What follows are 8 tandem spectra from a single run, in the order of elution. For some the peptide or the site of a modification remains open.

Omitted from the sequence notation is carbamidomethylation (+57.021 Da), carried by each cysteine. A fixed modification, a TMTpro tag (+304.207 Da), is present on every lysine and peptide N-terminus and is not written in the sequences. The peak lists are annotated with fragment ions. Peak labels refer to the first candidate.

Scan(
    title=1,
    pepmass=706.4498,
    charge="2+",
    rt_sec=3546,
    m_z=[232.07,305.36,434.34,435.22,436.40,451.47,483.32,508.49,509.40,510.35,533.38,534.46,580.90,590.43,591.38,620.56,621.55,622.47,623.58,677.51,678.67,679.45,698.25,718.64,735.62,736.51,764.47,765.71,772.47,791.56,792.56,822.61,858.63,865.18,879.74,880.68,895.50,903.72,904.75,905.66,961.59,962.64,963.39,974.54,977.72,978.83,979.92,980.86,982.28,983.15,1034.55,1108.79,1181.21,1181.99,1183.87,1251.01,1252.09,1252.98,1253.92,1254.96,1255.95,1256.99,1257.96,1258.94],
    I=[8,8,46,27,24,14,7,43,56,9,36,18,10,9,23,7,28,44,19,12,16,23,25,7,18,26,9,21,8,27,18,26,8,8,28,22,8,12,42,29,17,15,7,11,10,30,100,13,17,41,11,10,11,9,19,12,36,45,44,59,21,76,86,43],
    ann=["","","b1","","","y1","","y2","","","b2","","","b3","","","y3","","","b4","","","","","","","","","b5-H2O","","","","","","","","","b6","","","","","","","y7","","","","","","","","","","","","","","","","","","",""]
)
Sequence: EVGSIIGK at M+1 (likely, 75%) or none of these (long shot, 25%)

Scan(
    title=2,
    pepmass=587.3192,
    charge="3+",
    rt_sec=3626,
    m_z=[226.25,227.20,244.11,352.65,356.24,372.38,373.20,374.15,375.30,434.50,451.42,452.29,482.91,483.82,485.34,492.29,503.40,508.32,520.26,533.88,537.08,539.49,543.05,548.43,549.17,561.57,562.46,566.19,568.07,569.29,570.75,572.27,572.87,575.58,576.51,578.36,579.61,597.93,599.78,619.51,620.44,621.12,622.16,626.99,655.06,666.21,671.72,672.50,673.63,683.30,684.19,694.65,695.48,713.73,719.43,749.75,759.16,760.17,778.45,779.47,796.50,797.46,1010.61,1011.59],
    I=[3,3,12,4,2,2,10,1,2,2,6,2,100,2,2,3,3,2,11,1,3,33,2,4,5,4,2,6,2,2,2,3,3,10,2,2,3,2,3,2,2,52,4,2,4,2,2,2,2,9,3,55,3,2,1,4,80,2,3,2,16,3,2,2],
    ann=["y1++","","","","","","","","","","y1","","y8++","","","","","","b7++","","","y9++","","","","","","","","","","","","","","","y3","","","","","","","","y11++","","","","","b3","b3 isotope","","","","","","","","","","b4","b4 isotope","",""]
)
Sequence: M[+15.9949]ACLGEGAAGAK (likely, 65%) or none of these (long shot, 35%)

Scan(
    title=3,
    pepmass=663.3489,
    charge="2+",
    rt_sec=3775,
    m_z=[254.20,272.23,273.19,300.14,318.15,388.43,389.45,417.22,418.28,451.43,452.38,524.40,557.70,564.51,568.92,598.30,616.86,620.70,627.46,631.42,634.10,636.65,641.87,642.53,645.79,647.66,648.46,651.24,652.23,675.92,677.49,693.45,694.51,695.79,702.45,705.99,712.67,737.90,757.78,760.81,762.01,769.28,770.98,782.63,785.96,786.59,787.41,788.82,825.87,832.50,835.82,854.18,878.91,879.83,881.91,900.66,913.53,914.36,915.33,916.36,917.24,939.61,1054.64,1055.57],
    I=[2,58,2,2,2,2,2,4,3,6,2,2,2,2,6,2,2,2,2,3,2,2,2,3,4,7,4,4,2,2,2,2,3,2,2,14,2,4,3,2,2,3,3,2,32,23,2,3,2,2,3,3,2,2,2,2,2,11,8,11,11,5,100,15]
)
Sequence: unassigned

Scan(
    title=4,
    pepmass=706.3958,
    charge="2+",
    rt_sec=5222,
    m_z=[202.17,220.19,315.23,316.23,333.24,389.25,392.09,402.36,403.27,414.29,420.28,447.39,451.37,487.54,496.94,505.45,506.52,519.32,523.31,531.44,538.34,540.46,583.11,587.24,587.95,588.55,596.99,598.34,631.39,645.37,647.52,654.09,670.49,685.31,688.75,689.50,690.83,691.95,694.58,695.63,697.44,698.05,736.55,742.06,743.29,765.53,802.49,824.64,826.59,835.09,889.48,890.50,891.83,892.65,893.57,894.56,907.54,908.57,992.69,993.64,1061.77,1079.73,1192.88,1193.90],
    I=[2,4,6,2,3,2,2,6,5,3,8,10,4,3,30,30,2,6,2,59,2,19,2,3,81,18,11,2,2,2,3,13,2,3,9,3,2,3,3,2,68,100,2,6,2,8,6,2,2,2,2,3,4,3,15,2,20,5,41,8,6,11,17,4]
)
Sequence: unknown

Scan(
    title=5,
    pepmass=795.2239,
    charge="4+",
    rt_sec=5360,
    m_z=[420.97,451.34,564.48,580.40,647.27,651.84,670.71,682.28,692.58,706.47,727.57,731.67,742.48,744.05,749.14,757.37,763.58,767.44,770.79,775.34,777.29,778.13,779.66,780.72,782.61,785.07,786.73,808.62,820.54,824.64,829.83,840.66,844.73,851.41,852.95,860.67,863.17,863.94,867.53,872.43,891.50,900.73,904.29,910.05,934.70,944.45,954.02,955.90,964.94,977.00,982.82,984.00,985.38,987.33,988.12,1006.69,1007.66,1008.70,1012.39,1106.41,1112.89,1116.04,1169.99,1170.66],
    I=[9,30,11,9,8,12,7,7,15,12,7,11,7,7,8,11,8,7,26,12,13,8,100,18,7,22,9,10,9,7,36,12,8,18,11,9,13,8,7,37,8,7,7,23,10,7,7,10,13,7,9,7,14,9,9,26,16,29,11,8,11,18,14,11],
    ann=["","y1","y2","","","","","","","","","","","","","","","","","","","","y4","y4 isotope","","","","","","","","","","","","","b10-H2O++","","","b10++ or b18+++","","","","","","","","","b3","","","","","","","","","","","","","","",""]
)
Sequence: NKILSILSQHINSNMPQSLK (toss-up, 40%) or QPVSGLPITKLIDPSDEQSLK (long shot, 5%) or none of these (toss-up, 55%)
Different peptides fit this precursor.

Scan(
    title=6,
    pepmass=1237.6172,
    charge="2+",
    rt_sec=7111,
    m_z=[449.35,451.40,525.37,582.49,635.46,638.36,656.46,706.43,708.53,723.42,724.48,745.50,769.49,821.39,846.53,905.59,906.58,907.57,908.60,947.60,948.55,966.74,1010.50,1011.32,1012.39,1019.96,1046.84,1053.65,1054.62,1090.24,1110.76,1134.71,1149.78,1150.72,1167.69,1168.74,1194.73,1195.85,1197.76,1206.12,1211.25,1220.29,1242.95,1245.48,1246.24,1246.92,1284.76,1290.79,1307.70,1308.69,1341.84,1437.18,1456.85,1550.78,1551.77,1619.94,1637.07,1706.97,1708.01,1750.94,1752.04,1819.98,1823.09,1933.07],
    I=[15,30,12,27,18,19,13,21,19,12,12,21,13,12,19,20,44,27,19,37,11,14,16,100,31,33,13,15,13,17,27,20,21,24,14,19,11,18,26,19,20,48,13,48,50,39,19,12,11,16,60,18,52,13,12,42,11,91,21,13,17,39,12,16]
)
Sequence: unassigned

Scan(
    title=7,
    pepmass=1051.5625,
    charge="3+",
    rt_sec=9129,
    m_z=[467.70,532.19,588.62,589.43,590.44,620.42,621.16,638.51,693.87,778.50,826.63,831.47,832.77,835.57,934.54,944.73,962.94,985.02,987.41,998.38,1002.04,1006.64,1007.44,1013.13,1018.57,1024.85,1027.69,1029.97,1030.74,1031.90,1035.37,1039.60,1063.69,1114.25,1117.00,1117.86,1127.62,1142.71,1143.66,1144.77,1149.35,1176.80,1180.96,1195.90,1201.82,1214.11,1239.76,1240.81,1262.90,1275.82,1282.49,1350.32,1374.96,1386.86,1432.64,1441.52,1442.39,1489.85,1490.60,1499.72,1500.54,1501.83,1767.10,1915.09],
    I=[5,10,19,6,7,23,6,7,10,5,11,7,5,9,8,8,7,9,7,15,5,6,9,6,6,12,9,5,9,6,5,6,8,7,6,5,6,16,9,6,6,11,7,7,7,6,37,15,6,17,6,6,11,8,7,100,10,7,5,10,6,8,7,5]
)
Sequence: no reliable match

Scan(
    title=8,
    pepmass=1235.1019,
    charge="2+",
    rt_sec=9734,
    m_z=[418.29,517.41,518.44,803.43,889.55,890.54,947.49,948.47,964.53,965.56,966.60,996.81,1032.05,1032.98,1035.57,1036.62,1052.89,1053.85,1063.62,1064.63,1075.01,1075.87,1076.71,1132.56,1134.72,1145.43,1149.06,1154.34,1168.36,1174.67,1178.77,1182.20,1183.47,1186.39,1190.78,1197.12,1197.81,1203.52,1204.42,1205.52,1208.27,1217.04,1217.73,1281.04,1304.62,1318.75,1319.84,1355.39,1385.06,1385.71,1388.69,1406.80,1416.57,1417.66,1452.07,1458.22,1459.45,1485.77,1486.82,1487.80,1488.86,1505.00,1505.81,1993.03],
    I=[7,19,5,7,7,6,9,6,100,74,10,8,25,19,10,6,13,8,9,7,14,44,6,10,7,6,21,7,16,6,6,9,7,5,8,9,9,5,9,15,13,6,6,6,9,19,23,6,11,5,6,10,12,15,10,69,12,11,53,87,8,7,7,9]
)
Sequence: no peptide assigned

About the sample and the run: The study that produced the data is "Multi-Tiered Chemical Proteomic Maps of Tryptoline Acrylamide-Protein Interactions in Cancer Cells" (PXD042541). Source organism: Homo sapiens. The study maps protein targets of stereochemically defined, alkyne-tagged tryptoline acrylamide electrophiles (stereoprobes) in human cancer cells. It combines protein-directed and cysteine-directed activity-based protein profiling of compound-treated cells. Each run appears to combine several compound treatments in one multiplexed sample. The sample: strain: Ramos; material: cells. The protease used was trypsin. Ion dissociation was performed by CID. Expect fragment mass errors of up to 0.5 m/z.